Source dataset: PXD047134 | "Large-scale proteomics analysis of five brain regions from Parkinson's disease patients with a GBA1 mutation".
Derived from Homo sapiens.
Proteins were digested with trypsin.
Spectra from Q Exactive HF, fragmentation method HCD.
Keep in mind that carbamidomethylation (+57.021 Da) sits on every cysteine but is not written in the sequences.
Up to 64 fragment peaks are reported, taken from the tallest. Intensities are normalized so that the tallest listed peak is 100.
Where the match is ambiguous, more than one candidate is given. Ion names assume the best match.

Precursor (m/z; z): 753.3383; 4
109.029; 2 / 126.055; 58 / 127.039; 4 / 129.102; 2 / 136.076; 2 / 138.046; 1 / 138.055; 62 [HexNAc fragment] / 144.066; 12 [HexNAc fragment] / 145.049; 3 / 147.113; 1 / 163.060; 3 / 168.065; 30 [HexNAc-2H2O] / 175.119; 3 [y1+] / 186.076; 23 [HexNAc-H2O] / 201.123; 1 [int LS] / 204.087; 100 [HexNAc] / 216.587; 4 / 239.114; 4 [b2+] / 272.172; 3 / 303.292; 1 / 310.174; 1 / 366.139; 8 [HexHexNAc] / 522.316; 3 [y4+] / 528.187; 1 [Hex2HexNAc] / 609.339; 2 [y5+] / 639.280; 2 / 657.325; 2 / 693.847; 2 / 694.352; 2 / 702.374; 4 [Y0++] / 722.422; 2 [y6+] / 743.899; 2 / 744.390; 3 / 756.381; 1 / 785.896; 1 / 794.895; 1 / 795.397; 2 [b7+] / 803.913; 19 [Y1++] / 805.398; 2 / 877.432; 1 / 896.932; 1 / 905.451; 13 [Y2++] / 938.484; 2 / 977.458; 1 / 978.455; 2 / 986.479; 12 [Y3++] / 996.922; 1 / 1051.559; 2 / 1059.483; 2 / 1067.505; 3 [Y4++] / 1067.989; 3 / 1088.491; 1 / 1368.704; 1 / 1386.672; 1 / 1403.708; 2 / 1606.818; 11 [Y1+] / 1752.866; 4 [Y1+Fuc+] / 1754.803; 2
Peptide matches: {"THN[Glycan:HexNAc4Hex4Fuc1]LTDLSPHLR": 0.90}
Elemental formula: C122H200N24O63; Calculated mass: 3009.3184 Da; Mass error: +1.9 ppm; Explained intensity: 72%; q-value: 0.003; Measured neutral mass: 3009.324 Da; Residues the ladder does not order: T1-H2, N3-D6, P9-L11